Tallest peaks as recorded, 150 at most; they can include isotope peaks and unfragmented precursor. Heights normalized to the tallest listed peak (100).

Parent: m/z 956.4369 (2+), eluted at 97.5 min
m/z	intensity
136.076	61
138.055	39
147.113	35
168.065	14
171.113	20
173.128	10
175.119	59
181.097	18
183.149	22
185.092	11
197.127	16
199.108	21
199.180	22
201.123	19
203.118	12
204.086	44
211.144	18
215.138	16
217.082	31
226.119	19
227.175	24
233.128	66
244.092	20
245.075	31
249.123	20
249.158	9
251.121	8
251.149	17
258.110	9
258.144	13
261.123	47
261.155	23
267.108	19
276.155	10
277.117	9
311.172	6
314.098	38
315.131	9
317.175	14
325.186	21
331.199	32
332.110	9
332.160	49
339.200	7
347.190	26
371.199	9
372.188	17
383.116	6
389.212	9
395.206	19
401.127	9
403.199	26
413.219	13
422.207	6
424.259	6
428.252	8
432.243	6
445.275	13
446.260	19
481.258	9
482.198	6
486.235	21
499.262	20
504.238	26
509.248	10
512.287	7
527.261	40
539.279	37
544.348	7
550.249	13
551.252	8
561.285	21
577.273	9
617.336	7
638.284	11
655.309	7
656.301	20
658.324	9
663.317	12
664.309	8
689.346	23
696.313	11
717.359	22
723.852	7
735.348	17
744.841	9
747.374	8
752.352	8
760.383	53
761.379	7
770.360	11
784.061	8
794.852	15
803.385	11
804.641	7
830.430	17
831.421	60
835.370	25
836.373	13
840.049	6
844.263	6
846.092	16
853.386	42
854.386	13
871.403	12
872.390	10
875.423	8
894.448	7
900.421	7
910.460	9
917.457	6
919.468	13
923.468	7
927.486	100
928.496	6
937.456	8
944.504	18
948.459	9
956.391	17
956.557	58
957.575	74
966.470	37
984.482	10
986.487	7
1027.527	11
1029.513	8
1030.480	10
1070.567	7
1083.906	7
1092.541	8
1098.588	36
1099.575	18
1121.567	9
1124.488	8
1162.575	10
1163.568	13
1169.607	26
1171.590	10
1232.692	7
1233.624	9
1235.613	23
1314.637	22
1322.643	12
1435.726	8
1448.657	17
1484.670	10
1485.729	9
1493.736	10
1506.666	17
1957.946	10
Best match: DESSPYAAM[+15.9949]LAAQDVAEK (confident, 99%)
Theoretical neutral mass: 1910.8568 Da
Matched intensity: 27%
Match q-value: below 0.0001
Protein match: Putative 40s ribosomal protein S14 (G4VHS0)
Organism: Schistosoma mansoni
Neutral mass: 1910.859 Da
Order not fixed by the main ion series: D1-E2, P5-A7, A8-M9
Peak annotations:
927.486: y9-NH3
136.076: Imm-Y
831.421: y8
760.383: y7
332.160: internal-PYA
314.098: b3-H2O
147.113: y1
245.075: b2
217.082: a2
403.199: internal-PYAA
1169.607: y12-CH4SO
347.190: y3
689.346: y6
561.285: y5
446.260: y4
944.504: y9
258.144: y2-H2O
1163.568: y11 iso1
663.317: internal-PYAAM[+15.9949]L
1493.736: y14
1162.575: y11
276.155: y2
315.131: internal-AQD
401.127: b4-H2O
332.110: b3
747.374: y14^2
428.252: y4-H2O
761.379: y7 iso1
928.496: y9-NH3 iso1

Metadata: Organism: Schistosoma mansoni. Sample details: material: male posterior third (back end); time: adult, 45 days after mouse infection; sex: male. Proteolysis: trypsin.